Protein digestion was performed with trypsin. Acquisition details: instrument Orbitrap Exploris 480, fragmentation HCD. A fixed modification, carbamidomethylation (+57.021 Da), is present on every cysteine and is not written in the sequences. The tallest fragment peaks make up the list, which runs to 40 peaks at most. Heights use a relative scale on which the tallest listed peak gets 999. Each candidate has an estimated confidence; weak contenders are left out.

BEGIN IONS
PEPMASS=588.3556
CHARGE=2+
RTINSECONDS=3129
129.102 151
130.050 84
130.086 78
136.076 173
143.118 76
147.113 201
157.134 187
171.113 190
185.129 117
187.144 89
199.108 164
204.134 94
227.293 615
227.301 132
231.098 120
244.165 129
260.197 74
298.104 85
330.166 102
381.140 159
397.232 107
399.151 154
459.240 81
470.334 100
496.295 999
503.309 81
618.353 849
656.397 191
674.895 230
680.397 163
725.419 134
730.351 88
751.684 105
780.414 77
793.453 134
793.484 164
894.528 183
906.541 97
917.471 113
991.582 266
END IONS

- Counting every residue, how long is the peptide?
  Length: 11 residues.

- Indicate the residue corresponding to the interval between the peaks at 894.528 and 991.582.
  The residue mass of proline (P) is 97.053, which matches the gap of 97.054.

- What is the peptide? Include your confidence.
  IAPTLTLYVGK (99%)

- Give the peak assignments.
  y1-H2O at 129.102 | y1-NH3 at 130.086 | immonium Y at 136.076 | y1 at 147.113 | a2 at 157.134 | b2 at 185.129 | y2 at 204.134 | y9++ at 496.295 | y6 at 680.397 | y7 at 793.484 | y8 at 894.528 | y9 at 991.582

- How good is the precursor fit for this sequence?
  Error in ppm: +0.4 (calculated m/z 588.3554).

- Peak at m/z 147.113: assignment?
  Identity of m/z 147.113: y1 - the last residue (K), charge 1+.

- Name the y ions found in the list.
  y1, y2, y6, y7, y8 and y9.